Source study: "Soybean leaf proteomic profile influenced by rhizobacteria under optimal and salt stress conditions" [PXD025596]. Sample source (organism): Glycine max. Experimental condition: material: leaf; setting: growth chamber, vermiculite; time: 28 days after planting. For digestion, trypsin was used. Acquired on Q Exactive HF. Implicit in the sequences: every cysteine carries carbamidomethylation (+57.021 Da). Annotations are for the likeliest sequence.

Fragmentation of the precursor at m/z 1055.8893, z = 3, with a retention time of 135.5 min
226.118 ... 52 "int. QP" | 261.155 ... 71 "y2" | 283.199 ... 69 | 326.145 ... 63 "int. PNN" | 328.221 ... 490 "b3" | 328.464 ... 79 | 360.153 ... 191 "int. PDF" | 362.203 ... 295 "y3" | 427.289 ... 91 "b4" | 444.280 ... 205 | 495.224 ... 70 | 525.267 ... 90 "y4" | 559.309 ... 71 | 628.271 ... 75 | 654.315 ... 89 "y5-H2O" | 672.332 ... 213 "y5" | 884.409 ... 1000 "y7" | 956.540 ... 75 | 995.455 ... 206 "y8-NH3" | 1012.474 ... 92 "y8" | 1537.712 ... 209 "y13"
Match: TLLVLSGVTTLAMLQSPNNSIQPDFYTNK
Match confidence: probable, 90%
Mods: none
Molecular formula: C141H229N35O45S
Theoretical neutral mass: 3164.6428 Da
Intensity explained: 83%
Backbone bonds with an ion: 9 of 28
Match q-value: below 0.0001
Neutral mass: 3164.646 Da
Order not shown by the fragments: T1-L3, L5-S16, P17-I21, P23-D24, N28-K29